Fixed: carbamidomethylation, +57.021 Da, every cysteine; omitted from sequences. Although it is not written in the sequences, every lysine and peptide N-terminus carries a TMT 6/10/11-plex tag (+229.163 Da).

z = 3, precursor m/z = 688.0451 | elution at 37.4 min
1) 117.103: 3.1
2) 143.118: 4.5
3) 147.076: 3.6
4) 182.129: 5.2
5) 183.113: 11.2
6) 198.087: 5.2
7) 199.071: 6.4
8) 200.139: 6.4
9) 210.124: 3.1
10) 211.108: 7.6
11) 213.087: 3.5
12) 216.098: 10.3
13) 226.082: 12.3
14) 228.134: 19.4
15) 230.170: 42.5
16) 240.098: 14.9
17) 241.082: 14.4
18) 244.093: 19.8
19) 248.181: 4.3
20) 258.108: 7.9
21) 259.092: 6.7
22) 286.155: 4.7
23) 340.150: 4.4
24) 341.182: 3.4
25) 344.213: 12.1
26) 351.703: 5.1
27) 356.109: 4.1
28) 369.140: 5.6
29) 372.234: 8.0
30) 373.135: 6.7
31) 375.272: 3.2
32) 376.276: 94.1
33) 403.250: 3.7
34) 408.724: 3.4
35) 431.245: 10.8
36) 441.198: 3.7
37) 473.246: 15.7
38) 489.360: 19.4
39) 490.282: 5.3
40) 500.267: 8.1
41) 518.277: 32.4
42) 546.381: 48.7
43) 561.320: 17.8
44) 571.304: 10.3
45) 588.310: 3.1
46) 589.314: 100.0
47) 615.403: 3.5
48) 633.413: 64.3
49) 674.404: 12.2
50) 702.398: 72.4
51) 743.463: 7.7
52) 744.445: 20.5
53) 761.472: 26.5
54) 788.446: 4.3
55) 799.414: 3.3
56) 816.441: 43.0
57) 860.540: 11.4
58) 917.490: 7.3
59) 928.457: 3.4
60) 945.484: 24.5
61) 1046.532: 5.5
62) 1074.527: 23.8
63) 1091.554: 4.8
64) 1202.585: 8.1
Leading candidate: NSSALNEEQVQSGIK
How sure: 0.99
Other possibilities: none
Modifications: only the fixed ones
Chemical formula: C81[13C]8H150N22[15N]2O31
Monoisotopic mass: 2061.1108 Da
Explained intensity: 89%
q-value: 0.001
Measured neutral mass: 2061.113 Da
Order not shown by the fragments: none
Fragment ions: 376.276 y1; 489.360 y2; 546.381 y3; 633.413 y4; 761.472 y5; 860.540 y6; 344.213 b1; 431.245 b2; 518.277 b3; 589.314 b4; 702.398 b5; 816.441 b6; 945.484 b7; 1074.527 b8; 1202.585 b9; 615.403 y4-H2O; 743.463 y5-H2O; 744.445 y5-NH3; 372.234 y5-H2O^2; 500.267 b3-H2O; 571.304 b4-H2O; 799.414 b6-NH3; 928.457 b7-NH3; 403.250 a2; 490.282 a3; 561.320 a4; 674.404 a5; 788.446 a6; 917.490 a7; 1046.532 a8; 198.087 QS-H2O internal; 200.139 LN-CO internal; 216.098 QS internal; 226.082 NE-H2O internal; 228.134 LN internal; 240.098 EQ-H2O internal; 241.082 EE-H2O internal; 244.093 NE internal; 258.108 EQ internal; 259.092 EE internal; 373.135 NEE internal; 230.170 tag ion

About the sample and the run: Species of origin: Plasmodium falciparum. Sample conditions: run type: fraction series; material: live cells; treatment: SC83288 dose series and vehicle (DMSO); thermal challenge temperature: 37 °C; TMT channels: 10-point SC83288 concentration range and DMSO; fraction: 8. The sample was digested using trypsin. Spectra were recorded on Q Exactive using HCD fragmentation.